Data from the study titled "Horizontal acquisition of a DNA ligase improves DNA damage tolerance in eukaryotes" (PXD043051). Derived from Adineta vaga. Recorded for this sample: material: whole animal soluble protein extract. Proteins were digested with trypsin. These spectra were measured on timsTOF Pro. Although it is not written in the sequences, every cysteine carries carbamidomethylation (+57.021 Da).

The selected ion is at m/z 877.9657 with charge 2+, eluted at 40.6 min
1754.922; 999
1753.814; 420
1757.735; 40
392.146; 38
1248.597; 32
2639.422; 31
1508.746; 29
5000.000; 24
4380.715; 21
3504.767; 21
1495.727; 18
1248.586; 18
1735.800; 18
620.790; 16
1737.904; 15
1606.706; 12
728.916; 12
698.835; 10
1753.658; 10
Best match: NADRPFPANQEVGVLK
P(correct): 0.60
Ion assignments:
1754.922; 999 <precursor>
1753.814; 420 <unknown>
1757.735; 40 <unknown>
392.146; 38 <unknown>
1248.597; 32 <unknown>
2639.422; 31 <unknown>
1508.746; 29 <unknown>
5000.000; 24 <unknown>
4380.715; 21 <unknown>
3504.767; 21 <unknown>
1495.727; 18 <b14>
1248.586; 18 <unknown>
1735.800; 18 <unknown>
620.790; 16 <b11^2+>
1737.904; 15 <unknown>
1606.706; 12 <unknown>
728.916; 12 <unknown>
698.835; 10 <b13^2+>
1753.658; 10 <unknown>